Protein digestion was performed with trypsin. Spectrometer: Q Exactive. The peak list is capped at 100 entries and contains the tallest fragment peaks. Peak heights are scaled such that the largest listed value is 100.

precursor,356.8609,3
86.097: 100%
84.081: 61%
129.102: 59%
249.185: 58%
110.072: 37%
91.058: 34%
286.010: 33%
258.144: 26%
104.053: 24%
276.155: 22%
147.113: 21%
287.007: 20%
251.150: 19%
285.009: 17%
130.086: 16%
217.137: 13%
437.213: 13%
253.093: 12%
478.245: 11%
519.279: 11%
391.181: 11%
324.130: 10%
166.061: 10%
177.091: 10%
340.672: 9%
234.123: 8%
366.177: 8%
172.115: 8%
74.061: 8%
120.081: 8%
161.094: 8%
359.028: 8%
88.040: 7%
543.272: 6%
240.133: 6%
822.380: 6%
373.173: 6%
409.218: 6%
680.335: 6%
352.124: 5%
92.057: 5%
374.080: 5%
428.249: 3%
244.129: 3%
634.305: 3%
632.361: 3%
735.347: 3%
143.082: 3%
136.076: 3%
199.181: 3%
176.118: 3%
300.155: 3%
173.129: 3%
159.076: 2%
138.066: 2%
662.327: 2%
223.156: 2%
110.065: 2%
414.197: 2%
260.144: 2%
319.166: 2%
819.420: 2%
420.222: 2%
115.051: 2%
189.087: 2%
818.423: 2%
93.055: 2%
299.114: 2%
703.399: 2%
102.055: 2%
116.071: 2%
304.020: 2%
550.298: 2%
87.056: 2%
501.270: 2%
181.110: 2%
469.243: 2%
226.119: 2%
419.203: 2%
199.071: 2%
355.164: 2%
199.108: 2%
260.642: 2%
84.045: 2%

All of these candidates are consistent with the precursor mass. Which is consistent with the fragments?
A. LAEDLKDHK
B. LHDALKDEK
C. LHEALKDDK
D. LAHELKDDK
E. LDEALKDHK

B (LHDALKDEK). Matched b and y ions: 3 for A, 14 for B, 7 for C, 5 for D and 3 for E.

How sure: firm, 99%
Ions assigned:
- 147.113: y1
- 74.061: y1(2+)
- 276.155: y2
- 391.181: y3
- 519.279: y4
- 260.144: y4(2+)
- 632.361: y5
- 703.399: y6
- 818.423: y7
- 478.245: y8(2+)
- 319.166: y8(3+)
- 251.150: b2
- 366.177: b3
- 437.213: b4
- 550.298: b5
- 129.102: y1-18
- 130.086: y1-17
- 258.144: y2-18
- 373.173: y3-18
- 501.270: y4-18
- 469.243: y8-18(2+)
- 419.203: b4-18
- 223.156: a2
- 409.218: a4
- 300.155: int DAL
- 324.130: int HDA
- 428.249: int DALK
- 84.045: immonium E-18
- 84.081: immonium K-17
- 86.097: immonium L/I
- 88.040: immonium D
- 102.055: immonium E
- 110.072: immonium H